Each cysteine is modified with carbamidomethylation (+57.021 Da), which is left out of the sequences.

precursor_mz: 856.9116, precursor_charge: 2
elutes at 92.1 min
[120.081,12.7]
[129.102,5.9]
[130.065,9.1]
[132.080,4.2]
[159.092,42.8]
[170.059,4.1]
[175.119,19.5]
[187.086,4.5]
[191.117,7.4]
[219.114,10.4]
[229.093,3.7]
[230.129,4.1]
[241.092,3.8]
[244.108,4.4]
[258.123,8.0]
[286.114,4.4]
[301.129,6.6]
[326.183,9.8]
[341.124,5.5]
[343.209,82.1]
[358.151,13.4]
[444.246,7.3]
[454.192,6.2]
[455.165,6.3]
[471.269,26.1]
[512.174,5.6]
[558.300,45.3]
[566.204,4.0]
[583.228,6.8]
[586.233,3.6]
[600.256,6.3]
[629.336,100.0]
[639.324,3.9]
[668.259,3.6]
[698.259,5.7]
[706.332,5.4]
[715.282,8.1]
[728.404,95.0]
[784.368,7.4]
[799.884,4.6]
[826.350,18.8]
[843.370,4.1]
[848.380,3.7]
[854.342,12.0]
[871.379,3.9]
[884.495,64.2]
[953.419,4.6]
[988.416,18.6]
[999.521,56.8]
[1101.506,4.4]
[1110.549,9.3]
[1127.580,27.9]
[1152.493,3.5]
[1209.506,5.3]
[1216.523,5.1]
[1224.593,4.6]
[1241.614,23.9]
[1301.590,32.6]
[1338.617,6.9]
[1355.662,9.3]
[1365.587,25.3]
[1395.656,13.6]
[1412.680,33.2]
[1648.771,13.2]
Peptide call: (+43.01)-AWGNNQDGVVASQPAR (prob. 0.80)
Neutral mass: 1711.809 Da
Peak labels: {"159.092": "imm. W", "175.119": "y1+", "229.093": "internal NN", "244.108": "internal WG", "286.114": "internal GNN", "301.129": "b2+", "326.183": "y3-NH3+", "343.209": "y3+", "358.151": "b3+", "455.165": "b4-NH3+", "471.269": "y4+", "558.300": "y5+", "586.233": "b5+", "629.336": "y6+", "728.404": "y7+", "799.884": "y15++", "884.495": "y9+", "999.521": "y10+", "1110.549": "y11-NH3+", "1127.580": "y11+", "1224.593": "y12-NH3+", "1241.614": "y12+", "1355.662": "y13+", "1395.656": "y14-NH3+", "1412.680": "y14+"}

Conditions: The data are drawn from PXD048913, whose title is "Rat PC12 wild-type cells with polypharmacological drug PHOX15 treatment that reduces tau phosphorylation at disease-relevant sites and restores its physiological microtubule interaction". The sample was prepared from Rattus norvegicus. For digestion, trypsin was used. Instrument for these spectra: Q Exactive.